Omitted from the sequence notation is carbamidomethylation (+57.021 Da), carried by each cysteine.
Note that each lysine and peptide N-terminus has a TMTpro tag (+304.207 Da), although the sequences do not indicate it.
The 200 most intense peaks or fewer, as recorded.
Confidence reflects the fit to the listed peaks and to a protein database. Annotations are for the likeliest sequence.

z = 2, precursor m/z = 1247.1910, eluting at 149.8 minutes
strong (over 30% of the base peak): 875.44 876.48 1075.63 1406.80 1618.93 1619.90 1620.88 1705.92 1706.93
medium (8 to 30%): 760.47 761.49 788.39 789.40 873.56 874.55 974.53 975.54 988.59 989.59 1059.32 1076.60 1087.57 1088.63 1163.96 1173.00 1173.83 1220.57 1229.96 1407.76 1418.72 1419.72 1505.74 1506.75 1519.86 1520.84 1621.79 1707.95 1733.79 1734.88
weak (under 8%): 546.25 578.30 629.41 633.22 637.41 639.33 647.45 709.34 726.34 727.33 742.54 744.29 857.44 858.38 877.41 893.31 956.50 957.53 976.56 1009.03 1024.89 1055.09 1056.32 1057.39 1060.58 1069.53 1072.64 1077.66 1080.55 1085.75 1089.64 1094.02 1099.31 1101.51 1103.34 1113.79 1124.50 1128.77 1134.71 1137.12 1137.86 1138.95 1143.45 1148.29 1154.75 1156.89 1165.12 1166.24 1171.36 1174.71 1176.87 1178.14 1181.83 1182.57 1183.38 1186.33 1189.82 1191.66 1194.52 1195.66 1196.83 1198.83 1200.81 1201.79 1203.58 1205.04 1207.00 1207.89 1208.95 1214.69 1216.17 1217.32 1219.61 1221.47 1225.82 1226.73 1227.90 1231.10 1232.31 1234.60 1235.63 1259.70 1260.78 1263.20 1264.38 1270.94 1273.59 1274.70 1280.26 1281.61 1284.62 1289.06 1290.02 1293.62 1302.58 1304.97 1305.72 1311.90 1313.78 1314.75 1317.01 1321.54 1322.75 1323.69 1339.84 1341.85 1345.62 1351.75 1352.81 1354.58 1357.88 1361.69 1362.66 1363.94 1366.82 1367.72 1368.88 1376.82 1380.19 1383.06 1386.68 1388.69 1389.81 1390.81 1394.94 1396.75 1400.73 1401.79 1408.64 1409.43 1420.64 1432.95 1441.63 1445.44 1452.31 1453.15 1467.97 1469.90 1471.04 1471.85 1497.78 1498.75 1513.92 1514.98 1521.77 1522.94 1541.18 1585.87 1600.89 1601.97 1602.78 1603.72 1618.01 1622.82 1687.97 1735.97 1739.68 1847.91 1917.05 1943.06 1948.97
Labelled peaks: 578.30 -> y6+ | 788.39 -> y8+ +PL | 875.44 -> y9+ +S | 974.53 -> y10+ +V | 1087.57 -> y11+ +I | 1418.72 -> y14+ +PSF | 1505.74 -> y15+ +S | 1733.79 -> y17+ +ID | 647.45 -> b3+ +QIT | 760.47 -> b4+ +I | 873.56 -> b5+ +I | 988.59 -> b6+ +D | 1075.63 -> b7+ +S | 1259.70 -> b9+ +PS | 1406.80 -> b10+ +F | 1519.86 -> b11+ +I | 1618.93 -> b12+ +V | 1705.92 -> b13+ +S | 857.44 -> y9-H2O+ | 956.50 -> y10-H2O+ | 1400.73 -> y14-H2O+ | 629.41 -> b3-H2O+ | 742.54 -> b4-H2O+ | 1154.75 -> b8-H2O+ | 1600.89 -> b12-H2O+ | 1687.97 -> b13-H2O+ | 761.49 -> b4+ iso1 | 789.40 -> y8+ iso1 | 874.55 -> b5+ iso1 | 876.48 -> y9+ iso1 | 975.54 -> y10+ iso1 | 989.59 -> b6+ iso1 | 1076.60 -> b7+ iso1 | 1088.63 -> y11+ iso1 | 1260.78 -> b9+ iso1 | 1407.76 -> b10+ iso1 | 1419.72 -> y14+ iso1 | 1520.84 -> b11+ iso1 | 1619.90 -> b12+ iso1 | 1706.93 -> b13+ iso1 | 1734.88 -> y17+ iso1
First choice: QITIIDSPSFIVSPLNSSSAL
Estimated confidence: 99%
Molecular formula: C106[13C]7H186N24[15N]2O36; Precursor error: -1.0 ppm; Intensity explained: 56%; Bonds covered: 11 of 20; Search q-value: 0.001; Protein match: Guanine nucleotide-binding protein-like 3 (GNL3, Q9BVP2); Residues: 300-320; Organism: Homo sapiens; Specificity: one end was not made by the enzyme; Stretches of unproven order: Q1-T3, P8-S9, P14-L15, N16-L21

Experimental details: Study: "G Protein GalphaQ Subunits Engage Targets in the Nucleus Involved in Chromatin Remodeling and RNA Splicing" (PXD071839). Source organism: Homo sapiens. Recorded for this sample: strain: HEK293A; material: cells; extract: streptavidin pulldown of biotinylated proteins; multiplexed conditions: Galphaq(Q209L)-TurboID, Galphaq(wild type)-TurboID, TurboID-CaaX control. Proteins were subjected to digestion with trypsin. Which instrument and fragmentation? Orbitrap Fusion and CID. Fragment masses are of low resolution, good to about 0.5 m/z.